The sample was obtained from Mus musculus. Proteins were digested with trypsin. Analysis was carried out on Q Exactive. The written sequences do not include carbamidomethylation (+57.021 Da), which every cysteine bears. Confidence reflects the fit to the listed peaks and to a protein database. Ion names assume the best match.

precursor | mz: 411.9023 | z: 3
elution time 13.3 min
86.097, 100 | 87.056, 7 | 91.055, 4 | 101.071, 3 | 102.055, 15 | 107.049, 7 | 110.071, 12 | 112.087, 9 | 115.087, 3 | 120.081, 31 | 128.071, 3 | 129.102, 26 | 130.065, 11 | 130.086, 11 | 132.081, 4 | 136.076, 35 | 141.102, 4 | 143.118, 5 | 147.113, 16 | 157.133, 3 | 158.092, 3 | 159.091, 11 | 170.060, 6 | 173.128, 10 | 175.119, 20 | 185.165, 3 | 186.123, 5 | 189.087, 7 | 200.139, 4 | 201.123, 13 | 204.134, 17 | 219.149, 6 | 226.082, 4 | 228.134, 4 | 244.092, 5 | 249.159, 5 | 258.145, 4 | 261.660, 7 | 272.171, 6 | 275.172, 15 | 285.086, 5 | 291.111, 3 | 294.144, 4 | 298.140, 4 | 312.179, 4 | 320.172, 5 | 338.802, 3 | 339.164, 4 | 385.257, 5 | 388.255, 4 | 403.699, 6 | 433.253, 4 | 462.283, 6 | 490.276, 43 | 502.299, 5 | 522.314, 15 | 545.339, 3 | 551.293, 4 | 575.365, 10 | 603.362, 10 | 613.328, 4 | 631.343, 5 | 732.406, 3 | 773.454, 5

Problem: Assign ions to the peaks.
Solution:
m/z 147.113: y1 +K
m/z 204.134: y2 +G
m/z 275.172: y3 +A
m/z 388.255: y4 +L
m/z 502.299: y5 +N
m/z 631.343: y6 +E
m/z 320.172: b2 +RY
m/z 433.253: b3 +L
m/z 490.276: b4 +G
m/z 603.362: b5 +I
m/z 732.406: b6 +E
m/z 129.102: y1-H2O
m/z 130.086: y1-NH3
m/z 186.123: y2-H2O
m/z 258.145: y3-NH3
m/z 613.328: y6-H2O
m/z 462.283: a4
m/z 575.365: a5
m/z 200.139: NL-CO internal
m/z 226.082: EN-H2O internal
m/z 228.134: NL internal
m/z 244.092: EN internal
m/z 86.097: imm(L/I)
m/z 87.056: imm(N)
m/z 102.055: imm(E)
m/z 112.087: imm(R-NH3)
m/z 136.076: imm(Y)

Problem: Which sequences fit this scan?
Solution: RYLGIENLAGK (99%)

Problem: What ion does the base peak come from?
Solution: At m/z 86.097: imm(L/I), corresponding to the immonium ion of leucine or isoleucine.

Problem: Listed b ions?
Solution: b2, b3, b4, b5 and b6.

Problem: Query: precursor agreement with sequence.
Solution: From the calculated m/z, 411.9032, an error of -2.1 ppm follows.

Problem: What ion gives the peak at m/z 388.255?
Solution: m/z 388.255 is assigned as y4, that is, the last 4 residues (LAGK), charge 1+.